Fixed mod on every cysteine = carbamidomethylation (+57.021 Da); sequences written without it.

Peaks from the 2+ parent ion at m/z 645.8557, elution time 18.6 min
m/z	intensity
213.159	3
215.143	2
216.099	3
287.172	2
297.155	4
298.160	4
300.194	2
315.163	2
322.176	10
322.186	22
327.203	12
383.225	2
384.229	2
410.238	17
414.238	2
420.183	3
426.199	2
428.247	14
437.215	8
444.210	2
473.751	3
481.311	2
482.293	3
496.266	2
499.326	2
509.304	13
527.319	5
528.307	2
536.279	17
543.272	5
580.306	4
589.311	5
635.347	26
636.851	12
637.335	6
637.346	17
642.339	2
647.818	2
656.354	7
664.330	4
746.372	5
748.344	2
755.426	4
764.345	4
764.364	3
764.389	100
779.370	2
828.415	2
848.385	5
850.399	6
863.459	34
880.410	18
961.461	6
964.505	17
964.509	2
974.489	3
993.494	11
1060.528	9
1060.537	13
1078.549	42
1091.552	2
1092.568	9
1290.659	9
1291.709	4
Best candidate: LVNTVEVVDFR
ID confidence: 0.99
Modified residues: none; Theoretical neutral mass: 1289.6980 Da; Error: -0.9 ppm; Share of listed intensity explained: 70%; Backbone bonds with an ion: 9 of 10; Organism: Akkermansia muciniphila; Order not shown by the fragments: F10-R11
What each peak is:
213.159	3	b2
215.143	2	none
216.099	3	internal-NT
287.172	2	none
297.155	4	internal-VNT-H2O
298.160	4	none
300.194	2	none
315.163	2	internal-VNT
322.176	10	none
322.186	22	y2
327.203	12	b3
383.225	2	none
384.229	2	none
410.238	17	b4-H2O
414.238	2	none
420.183	3	y3-NH3
426.199	2	none
428.247	14	b4
437.215	8	y3
444.210	2	internal-NTVE
473.751	3	y8-H2O++
481.311	2	none
482.293	3	none
496.266	2	none
499.326	2	none
509.304	13	b5-H2O
527.319	5	b5
528.307	2	none
536.279	17	y4
543.272	5	none
580.306	4	y10-H2O++
589.311	5	y10++
635.347	26	y5
636.851	12	p-H2O++
637.335	6	none
637.346	17	p-NH3++
642.339	2	none
647.818	2	none
656.354	7	b6
664.330	4	none
746.372	5	y6-H2O
748.344	2	none
755.426	4	b7
764.345	4	none
764.364	3	none
764.389	100	y6
779.370	2	none
828.415	2	none
848.385	5	none
850.399	6	none
863.459	34	y7
880.410	18	none
961.461	6	none
964.505	17	none
964.509	2	y8
974.489	3	none
993.494	11	none
1060.528	9	none
1060.537	13	y9-H2O
1078.549	42	y9
1091.552	2	none
1092.568	9	none
1290.659	9	none
1291.709	4	none
Probable second peptide in the scan: TVVITDINDFR [z=2] - y6 779.37, y7 880.41, y8 993.49, y9 1092.57

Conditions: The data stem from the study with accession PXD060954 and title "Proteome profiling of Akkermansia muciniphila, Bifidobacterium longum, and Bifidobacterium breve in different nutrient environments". organism=Akkermansia muciniphila ATCC BAA-835. Sample details: strain: ATCC BAA-835; treatment: monoculture; medium: BHI base medium; material: cell pellet; time: 24 h. Digestion was done with trypsin. What were the spectra measured on? timsTOF Pro.